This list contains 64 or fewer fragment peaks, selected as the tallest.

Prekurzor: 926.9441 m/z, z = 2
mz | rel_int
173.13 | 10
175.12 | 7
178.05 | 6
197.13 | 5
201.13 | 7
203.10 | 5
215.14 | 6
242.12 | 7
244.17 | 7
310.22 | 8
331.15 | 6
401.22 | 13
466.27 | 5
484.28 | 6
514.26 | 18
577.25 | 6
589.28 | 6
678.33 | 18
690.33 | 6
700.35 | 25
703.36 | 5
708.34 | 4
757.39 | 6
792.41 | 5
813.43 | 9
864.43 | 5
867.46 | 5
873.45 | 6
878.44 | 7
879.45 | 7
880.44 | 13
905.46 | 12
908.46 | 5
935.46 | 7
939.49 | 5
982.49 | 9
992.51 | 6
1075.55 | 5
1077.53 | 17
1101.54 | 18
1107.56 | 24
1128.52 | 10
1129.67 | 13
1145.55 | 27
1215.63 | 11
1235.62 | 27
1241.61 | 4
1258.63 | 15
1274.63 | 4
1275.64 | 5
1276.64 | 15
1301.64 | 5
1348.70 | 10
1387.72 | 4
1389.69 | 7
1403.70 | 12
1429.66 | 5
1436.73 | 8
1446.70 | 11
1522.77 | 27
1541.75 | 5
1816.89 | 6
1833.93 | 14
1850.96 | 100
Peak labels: {"y7": 867.46, "y8 +D": 982.49, "y9 +Y": 1145.55, "y10 +I": 1258.63, "y12 +GM": 1446.70, "b2 +TT": 203.10, "b7": 708.34, "y9-NH3": 1128.52, "y10-NH3": 1241.61, "b3-H2O": 242.12, "b6-H2O": 577.25, "b7-H2O": 690.33}
Sequence: TTGFGMIYDSLDYAK[+43.0058]K, 0.35

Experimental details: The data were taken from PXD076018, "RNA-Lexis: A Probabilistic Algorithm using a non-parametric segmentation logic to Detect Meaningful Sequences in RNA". Organism: Homo sapiens. Digestion protease: trypsin. Measured on Orbitrap Exploris 480. Fragment peaks have been charge-reduced to 1+ wherever their charge could be determined.